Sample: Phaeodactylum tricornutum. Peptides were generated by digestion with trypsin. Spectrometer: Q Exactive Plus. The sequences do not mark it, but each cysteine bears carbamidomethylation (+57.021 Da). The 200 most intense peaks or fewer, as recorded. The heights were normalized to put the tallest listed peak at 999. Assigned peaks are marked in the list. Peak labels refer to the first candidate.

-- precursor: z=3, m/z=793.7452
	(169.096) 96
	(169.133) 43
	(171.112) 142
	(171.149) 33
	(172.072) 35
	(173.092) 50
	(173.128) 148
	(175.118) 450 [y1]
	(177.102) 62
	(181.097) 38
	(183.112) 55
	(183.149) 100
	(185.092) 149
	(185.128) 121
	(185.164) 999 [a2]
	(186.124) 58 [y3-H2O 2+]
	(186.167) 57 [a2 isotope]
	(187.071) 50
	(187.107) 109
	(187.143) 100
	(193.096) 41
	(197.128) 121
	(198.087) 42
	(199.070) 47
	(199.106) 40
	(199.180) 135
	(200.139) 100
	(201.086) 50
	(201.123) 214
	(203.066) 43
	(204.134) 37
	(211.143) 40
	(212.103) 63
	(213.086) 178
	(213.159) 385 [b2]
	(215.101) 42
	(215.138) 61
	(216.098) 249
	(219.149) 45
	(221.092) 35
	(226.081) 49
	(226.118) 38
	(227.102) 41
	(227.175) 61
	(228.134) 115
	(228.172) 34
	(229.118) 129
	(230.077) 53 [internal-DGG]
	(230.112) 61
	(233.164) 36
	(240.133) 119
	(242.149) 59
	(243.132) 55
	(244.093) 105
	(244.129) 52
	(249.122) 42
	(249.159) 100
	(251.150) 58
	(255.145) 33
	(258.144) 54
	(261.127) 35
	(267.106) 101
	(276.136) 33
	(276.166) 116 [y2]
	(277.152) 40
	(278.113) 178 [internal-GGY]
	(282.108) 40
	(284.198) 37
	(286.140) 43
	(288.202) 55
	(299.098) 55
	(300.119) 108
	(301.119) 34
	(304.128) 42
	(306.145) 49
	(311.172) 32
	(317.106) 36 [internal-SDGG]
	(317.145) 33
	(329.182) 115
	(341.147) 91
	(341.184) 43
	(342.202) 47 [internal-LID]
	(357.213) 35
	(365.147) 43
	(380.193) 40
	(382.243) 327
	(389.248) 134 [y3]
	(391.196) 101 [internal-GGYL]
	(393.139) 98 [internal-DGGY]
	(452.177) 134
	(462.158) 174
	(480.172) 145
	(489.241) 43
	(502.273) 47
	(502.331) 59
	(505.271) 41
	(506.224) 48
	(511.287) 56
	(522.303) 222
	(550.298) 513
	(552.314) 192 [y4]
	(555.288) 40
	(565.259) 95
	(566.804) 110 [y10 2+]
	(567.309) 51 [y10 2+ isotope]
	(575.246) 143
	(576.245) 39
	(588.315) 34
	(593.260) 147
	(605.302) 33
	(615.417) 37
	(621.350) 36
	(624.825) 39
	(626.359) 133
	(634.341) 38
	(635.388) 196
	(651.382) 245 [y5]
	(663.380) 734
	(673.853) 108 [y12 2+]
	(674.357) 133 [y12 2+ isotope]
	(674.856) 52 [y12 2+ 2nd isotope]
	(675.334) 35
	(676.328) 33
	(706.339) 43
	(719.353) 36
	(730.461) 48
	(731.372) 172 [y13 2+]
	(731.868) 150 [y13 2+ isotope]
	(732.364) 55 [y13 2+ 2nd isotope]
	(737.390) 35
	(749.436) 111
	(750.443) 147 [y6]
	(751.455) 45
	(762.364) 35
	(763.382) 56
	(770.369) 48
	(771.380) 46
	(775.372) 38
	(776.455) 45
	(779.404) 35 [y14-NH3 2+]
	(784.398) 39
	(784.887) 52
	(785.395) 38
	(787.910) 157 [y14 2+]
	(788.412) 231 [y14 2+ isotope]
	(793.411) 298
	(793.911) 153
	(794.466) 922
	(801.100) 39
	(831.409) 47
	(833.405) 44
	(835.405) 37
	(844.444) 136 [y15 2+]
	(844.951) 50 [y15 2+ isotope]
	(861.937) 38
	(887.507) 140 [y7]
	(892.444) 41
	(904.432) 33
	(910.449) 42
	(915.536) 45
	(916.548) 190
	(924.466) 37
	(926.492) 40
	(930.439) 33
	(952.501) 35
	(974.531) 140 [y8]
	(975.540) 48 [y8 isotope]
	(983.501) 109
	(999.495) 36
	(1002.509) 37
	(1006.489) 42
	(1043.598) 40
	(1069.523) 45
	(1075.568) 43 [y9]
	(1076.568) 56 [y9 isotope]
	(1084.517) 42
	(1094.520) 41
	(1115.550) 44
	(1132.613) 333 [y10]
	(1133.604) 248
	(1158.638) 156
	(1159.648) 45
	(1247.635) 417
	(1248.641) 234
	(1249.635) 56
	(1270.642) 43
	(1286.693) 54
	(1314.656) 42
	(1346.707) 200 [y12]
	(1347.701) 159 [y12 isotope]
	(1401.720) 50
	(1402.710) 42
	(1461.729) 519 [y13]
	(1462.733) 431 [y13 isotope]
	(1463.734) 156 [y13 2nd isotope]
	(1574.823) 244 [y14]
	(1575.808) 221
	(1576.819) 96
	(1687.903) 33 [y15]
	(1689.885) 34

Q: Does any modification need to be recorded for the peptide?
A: Nope.

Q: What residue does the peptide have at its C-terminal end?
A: Arginine, R.

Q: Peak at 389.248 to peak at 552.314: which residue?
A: The spacing of 163.066 matches tyrosine (Y), whose residue mass is 163.063.

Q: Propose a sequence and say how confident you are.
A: VLSDGGYLIDVDGTSHVVYLTR
ID confidence: 99%